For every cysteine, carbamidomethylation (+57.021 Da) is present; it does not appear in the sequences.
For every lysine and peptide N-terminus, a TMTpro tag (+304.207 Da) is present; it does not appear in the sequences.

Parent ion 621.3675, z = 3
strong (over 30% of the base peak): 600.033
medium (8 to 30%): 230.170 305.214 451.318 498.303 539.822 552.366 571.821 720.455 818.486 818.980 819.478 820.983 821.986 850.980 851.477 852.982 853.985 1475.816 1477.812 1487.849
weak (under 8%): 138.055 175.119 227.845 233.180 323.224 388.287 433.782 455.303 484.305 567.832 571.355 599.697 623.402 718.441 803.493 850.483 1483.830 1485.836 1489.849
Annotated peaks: 600.033 (parent-CH4SO^3), 720.455 (y4), 498.303 (b3^2), 552.366 (y2), 451.318 (y1), 571.821 (b4^2), 305.214 (whole tag), 803.493 (y5-CH4SO), 433.782 (b2^2), 623.402 (y3)
Putative peptide: KEEM[+15.9949]PATK
Conf.: 99%
Mods: oxidation on M4
Intensity explained: 41%
Bond coverage: 6 of 7
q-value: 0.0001
Organism: Homo sapiens

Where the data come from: Derived from Homo sapiens. Conditions of this sample: method: TMTpro 18-plex, Orbitrap HCD MS2. The peptides result from digestion with trypsin. Precursor fragmentation: HCD.